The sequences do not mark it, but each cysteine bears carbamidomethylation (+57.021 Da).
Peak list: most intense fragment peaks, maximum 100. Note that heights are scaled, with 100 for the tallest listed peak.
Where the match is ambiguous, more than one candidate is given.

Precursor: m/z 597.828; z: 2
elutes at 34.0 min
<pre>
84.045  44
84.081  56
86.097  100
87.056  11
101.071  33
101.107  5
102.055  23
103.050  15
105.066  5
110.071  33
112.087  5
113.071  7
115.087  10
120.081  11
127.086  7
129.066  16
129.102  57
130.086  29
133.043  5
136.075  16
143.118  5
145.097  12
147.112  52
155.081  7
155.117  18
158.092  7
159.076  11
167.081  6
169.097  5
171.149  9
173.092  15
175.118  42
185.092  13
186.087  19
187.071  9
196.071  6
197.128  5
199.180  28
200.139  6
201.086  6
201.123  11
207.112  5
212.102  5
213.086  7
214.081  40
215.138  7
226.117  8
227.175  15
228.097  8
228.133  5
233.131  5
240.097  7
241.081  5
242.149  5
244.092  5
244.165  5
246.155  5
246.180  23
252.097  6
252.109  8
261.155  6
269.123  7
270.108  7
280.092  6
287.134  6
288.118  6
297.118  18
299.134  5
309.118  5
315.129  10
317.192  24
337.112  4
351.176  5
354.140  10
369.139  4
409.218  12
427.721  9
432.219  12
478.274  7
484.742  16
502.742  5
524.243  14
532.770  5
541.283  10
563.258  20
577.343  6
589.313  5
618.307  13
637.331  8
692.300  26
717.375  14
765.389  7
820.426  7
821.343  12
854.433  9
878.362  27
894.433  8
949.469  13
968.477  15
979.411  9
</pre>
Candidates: {"ILNHVNEEVK": "very strong, 99%"}
PTMs: none; Formula: C52H87N15O17; Share of listed intensity explained: 45%; Cleavages seen: 8 of 9; Neutral mass: 1193.641 Da
What each peak is: 147.112: y1 +K | 246.180: y2 +V | 618.307: y5 +NEE | 717.375: y6 +V | 854.433: y7 +H | 427.721: y7^2 | 968.477: y8 +N | 484.742: y8^2 | 541.283: y9^2 +L | 227.175: b2 +IL | 478.274: b4 +NH | 577.343: b5 +V | 820.426: b7 +NE | 949.469: b8 +E | 129.102: y1-H2O | 130.086: y1-NH3 | 532.770: y9-NH3^2 | 199.180: a2 | 589.313: p-NH3^2 | 351.176: int(NHV) | 84.045: imm E-H2O | 84.081: imm K-NH3 | 86.097: imm L/I | 87.056: imm N | 101.107: imm K | 102.055: imm E | 110.071: imm H

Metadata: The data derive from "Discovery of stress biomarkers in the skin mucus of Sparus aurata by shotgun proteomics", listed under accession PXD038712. organism=Sparus aurata. Conditions of this sample: material: skin mucus; treatment: hypoxia. Digestion of the proteins employed trypsin. MS/MS acquired on Q Exactive.